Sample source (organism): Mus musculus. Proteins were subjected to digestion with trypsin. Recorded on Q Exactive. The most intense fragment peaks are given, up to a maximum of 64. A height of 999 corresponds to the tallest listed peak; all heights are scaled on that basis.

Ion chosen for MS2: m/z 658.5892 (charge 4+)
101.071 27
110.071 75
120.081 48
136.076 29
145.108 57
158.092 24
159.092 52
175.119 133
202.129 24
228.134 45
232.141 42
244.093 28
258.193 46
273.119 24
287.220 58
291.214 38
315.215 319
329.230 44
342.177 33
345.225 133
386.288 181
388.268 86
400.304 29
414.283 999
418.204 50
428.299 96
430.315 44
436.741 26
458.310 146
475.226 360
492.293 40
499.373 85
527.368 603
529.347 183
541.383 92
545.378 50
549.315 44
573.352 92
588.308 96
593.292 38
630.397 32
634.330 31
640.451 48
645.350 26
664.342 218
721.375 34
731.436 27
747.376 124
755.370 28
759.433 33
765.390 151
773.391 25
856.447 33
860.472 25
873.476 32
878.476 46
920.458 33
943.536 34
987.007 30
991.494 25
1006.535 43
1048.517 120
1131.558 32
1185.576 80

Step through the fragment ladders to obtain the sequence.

The uncharged mass of the precursor at m/z 658.5892 (4+) is 2630.328 Da.

y-ion ladder, read starting at the C-terminus, from H2O plus a proton (19.018):
y1 175.119: +156.101 = R
y(n) 418.204: +243.085 = a gap that could be D + Q, or E + N, or G + W
y(n) 475.226: +57.022 = G
y(n) 588.308: +113.082 = L/I
y(n) 773.391: +185.083 = a gap that could be A + N, or G + Q
y(n) 920.458: +147.067 = F
y(n) 991.494: +71.036 = A
y(n) 1048.517: +57.023 = G
y(n) 1185.576: +137.059 = H
How far from the last y ion to MH+? 1445.76 = a gap that this step does not resolve

Series: b; read from: N-terminus; start: a proton (1.007):
b1 258.193: +257.186 = L/I with the terminal +144.10
b2 345.225: +87.032 = S
b3 492.293: +147.068 = F
b4 549.315: +57.022 = G
b5 664.342: +115.027 = D
b6 765.390: +101.048 = T
b7 878.476: +113.086 = L/I
b8 1006.535: +128.059 = Q

Joining the ladders at b 1006.535 and y 1185.576: 440.23 = a gap that this step does not resolve

These steps get as far as (itraq4)-LSFGDTLQ{440.23}HGAF{185.083}LG{243.085}R, leaving the gaps open. Leu and Ile weigh the same, so both are written L.

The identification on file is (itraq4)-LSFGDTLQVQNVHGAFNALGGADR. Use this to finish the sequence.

- VQNV: calculated 440.238, observed 440.23
- NA: calculated 185.080, observed 185.083
- GAD: calculated 243.086, observed 243.085
Calculated mass 2630.332 Da; observed 2630.328 Da.

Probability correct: 99%
Labelled peaks:
  475.226 y5
  664.342 b5
  765.390 b6
  175.119 y1
  345.225 b2
  747.376 b6-18
  1048.517 y11
  588.308 y6
  1185.576 y12
  110.071 imm H
  145.108 tag ion
  418.204 y4
  120.081 imm F
  258.193 b1
  878.476 b7
  228.134 LGG internal
  549.315 b4
  1006.535 b8
  492.293 b3
  593.292 y12^2
  342.177 VQN internal
  920.458 y9
  856.447 b15^2
  987.007 b17^2
  244.093 GAD internal
  101.071 imm Q
  773.391 y8
  991.494 y10
  158.092 y1-17
  273.119 y2-17